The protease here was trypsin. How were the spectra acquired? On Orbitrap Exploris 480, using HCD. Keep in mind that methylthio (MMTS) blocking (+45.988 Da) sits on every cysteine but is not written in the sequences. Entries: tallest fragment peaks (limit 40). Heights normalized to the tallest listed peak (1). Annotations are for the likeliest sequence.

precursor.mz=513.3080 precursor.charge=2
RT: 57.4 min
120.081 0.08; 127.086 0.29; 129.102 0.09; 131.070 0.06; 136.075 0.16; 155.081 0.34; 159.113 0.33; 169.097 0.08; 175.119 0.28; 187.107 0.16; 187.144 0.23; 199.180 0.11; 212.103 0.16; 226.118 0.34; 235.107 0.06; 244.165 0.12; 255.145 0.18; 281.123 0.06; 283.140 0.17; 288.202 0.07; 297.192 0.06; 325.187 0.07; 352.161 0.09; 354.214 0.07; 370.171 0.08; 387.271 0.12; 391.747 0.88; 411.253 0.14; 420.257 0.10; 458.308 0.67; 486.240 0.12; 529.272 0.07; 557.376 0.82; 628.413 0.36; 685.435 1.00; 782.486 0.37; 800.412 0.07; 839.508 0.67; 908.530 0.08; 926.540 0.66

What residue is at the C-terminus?
Arginine, symbol R.

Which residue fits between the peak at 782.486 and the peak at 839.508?
The peaks are 57.022 apart, matching glycine (G) with residue mass 57.021.

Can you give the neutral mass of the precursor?
It comes to 1024.601 Da, via (m/z − 1.00728) × 2.

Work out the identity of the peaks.
internal GP-CO	127.086
internal GP	155.081
a2	159.113
b2-H2O	169.097
y1	175.119
b2	187.107
internal GPG	212.103
b3-H2O	226.118
internal GPGA	283.140
y2	288.202
internal PGAV	325.187
y3	387.271
y8++	391.747
y9++	420.257
y4	458.308
y5	557.376
y6	628.413
y7	685.435
y8	782.486
y9	839.508
y10-H2O	908.530
y10	926.540

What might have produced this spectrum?
1. VSGPGAVAVLR, probability 99%

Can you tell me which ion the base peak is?
At m/z 685.435 the ion is y7, which denotes the last 7 residues (GAVAVLR), charge 1+.

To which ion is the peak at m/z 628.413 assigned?
The peak at m/z 628.413 belongs to y6, i.e. the last 6 residues (AVAVLR), charge 1+.

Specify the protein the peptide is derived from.
Uncharacterized protein (AXG93_2415s1240, A0A176VWL9), residues 62 to 72.